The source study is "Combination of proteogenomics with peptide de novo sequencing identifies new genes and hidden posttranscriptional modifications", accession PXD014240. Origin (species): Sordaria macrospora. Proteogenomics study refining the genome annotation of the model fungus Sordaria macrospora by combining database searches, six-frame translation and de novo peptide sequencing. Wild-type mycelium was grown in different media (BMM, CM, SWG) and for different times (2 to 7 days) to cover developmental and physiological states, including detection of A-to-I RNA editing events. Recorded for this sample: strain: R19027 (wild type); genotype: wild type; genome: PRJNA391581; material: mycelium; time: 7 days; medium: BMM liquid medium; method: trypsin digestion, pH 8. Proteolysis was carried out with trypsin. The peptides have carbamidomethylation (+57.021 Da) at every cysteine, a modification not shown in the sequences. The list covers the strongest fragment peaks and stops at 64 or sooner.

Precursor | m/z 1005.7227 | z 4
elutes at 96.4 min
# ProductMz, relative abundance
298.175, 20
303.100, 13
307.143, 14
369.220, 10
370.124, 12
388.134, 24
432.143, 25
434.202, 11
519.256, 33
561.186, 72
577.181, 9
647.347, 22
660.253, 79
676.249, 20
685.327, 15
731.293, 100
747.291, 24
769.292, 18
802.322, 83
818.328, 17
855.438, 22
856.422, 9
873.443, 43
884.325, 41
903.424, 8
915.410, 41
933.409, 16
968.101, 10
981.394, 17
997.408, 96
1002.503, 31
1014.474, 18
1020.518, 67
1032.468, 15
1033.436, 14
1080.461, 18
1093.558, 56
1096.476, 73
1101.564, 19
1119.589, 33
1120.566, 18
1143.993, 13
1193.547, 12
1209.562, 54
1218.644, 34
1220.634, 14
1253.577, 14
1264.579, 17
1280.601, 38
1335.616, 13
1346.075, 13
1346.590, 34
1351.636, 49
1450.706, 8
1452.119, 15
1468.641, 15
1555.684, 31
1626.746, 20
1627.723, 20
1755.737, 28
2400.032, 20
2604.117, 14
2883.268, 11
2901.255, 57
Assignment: VGYNPATVAFVPISGFNGDNMLEASTNCPWYKGWEK
Probability: 90%
Other possibilities: none found
Precursor error: -1.0 ppm
Share of listed intensity explained: 32%
Backbone bonds with an ion: 14 of 35
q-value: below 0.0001
Protein: Elongation factor 1-alpha (TEF, Q09069)
Residues: 180-215
Organism: Sordaria macrospora
Measured neutral mass: 4018.862 Da
Stretches of unproven order: V1-N4, P5-A9, P12-I13, G15-F16, N17-E23, T26-N27, P29-Y31, G33-K36
Ion assignments:
| m/z | ion |
|---|---|
| 1020.518 | b10 |
| 2901.255 | y25 |
| 1093.558 | y8 |
| 873.443 | b9 |
| 519.256 | y4 |
| 1119.589 | b11 |
| 1002.503 | b10-H2O |
| 1555.684 | y12 |
| 647.347 | y5 |
| 855.438 | b9-H2O |
| 298.175 | internal PIS |
| 1626.746 | y13 |
| 2400.032 | y20 |
| 1101.564 | b11-H2O |
| 685.327 | b7-H2O |
| 1468.641 | y11 |
| 2604.117 | y22 |
| 1253.577 | y9 |
| 1346.075 | y23++ |
| 2883.268 | y25-H2O |
| 434.202 | b4 |
| 856.422 | b9-NH3 |